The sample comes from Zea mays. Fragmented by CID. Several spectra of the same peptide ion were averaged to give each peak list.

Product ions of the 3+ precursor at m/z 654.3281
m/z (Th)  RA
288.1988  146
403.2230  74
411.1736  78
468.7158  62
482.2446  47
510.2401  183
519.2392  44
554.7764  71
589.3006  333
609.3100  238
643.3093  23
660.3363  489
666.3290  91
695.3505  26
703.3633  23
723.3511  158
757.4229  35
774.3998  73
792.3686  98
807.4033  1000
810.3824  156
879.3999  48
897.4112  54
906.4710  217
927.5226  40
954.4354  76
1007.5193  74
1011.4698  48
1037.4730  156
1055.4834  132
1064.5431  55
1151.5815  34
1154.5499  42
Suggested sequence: HIC(cam)VVGGSSGTVFAWDLR
Estimated confidence: 99%
Not ruled out: n/a
Modified residues: carbamidomethylation on C3; Molecular formula: C87H133N25O25S; Bond coverage: 14 of 17
Peak annotations:
- y6, 807.40
- y5, 660.34
- y4, 589.30
- b5, 609.31
- y7, 906.47
- b4, 510.24
- b7, 723.35
- b8, 810.38
- b11-H2O, 1037.47
- y2, 288.20
- b11, 1055.48
- b8-H2O, 792.37
- b6, 666.33
- b3, 411.17
- b10, 954.44
- y8, 1007.52
- y3, 403.22
- b10-H2O^2, 468.72
- y9, 1064.54
- b9, 897.41
- b9-H2O, 879.40
- a4, 482.24
- b11-H2O^2, 519.24
- b12, 1154.55
- y10, 1151.58
- a7, 695.35
- y5-NH3, 643.31